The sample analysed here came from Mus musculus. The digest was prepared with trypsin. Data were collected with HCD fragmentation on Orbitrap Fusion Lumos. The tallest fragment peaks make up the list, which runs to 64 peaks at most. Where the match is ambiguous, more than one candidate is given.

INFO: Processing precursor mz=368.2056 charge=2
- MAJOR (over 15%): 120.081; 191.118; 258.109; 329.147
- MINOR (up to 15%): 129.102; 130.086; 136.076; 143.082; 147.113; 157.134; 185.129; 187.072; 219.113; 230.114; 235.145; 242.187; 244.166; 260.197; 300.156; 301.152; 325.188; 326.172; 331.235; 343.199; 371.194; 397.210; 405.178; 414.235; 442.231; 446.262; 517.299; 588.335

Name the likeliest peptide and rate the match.
FAADAIK (99%)

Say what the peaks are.
imm(F) (120.081), int. AAD (258.109), int. AADA (329.147), a2 (191.118), y6 (588.335), y1 (147.113), y5 (517.299), y2 (260.197), y3 (331.235), y1-H2O (129.102), y1-NH3 (130.086), b2 (219.113), int. AD (187.072), y4 (446.262), int. AA (143.082), int. AI-CO (157.134), int. ADAI (371.194), int. DAI (300.156), int. AI (185.129), y2-H2O (242.187), b4 (405.178)

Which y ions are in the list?
y1, y2, y3, y4, y5 and y6.

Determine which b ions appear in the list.
b2 and b4.